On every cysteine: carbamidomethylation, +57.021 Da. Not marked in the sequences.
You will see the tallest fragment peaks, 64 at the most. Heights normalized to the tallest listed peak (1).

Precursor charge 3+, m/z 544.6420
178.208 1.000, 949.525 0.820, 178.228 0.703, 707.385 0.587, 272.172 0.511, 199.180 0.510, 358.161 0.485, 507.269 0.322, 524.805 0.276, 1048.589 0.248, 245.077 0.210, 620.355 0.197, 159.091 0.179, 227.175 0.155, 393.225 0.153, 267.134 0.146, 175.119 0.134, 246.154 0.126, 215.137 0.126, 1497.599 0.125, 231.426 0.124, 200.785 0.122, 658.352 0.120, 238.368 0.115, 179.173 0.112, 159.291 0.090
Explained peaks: {"y1": 175.119, "y2": 246.154, "y3": 393.225, "y4": 507.269, "y5": 620.355, "y6": 707.385, "y7": 949.525, "y8": 1048.589, "y8++": 524.805, "b2": 227.175, "a2": 199.180, "int. DE": 245.077, "int. LDE": 358.161}
Candidate: ILDELVK[GG]SLNFAR (0.99)
Mods: a diglycine remnant of ubiquitin on K7
Molecular formula: C73H122N20O22
Mass error: -0.1 ppm
Protein: E3 ubiquitin-protein ligase RAD18 (RAD18, Q9NS91)
Protein positions: 77-89
Organism: Homo sapiens
Residues whose order the peaks leave open: D3-L5

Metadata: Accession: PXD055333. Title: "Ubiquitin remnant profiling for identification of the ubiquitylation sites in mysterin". In terms of species, the sample is from Homo sapiens. The sample: strain: HEK293T; material: cells; genotype: mysterin wild type overexpression; extract: K-ε-GG ubiquitin remnant peptide enrichment. The protease used was trypsin. These are HCD spectra acquired on Orbitrap Fusion Lumos.